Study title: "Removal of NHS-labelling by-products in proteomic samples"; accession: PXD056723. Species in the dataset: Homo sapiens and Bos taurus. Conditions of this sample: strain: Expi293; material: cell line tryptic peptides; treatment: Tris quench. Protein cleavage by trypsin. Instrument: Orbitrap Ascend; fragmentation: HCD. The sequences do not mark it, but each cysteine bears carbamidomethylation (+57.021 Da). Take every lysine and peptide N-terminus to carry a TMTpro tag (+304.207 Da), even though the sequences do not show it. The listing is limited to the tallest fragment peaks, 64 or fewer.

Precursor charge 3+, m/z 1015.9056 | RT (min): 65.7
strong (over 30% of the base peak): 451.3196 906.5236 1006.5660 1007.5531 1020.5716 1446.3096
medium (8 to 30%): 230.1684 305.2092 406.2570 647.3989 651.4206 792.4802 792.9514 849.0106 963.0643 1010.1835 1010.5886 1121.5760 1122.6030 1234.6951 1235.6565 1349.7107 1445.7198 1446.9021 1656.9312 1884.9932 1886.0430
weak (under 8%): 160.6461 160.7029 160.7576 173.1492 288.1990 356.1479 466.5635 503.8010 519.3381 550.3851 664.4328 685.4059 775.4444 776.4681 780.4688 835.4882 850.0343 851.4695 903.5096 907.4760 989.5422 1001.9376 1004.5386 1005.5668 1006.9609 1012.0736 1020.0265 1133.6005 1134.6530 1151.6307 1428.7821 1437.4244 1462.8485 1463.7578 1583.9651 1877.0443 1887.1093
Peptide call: TLQQQTFKIDIDPEETVK
Probability correct: 0.99
Other contenders: none found
Modified residues: only the fixed ones
Intensity explained: 56%
From protein: UV excision repair protein RAD23 homolog B (RAD23B, P54727)
Position in protein: 7-24
Observed mass: 3044.695 Da
Peak assignments: 451.3196 [y1]; 550.3851 [y2]; 651.4206 [y3]; 780.4688 [y4]; 1006.5660 [y6]; 1121.5760 [y7]; 1234.6951 [y8]; 1349.7107 [y9]; 406.2570 [b1]; 519.3381 [b2]; 647.3989 [b3]; 775.4444 [b4]; 903.5096 [b5]; 1151.6307 [b7]; 1583.9651 [b8]; 792.4802 [b8²⁺]; 849.0106 [b9²⁺]; 906.5236 [b10²⁺]; 963.0643 [b11²⁺]; 1020.5716 [b12²⁺]; 989.5422 [y6-NH3]; 1877.0443 [y11-H2O]; 1133.6005 [b7-H2O]; 1012.0736 [b12-NH3²⁺]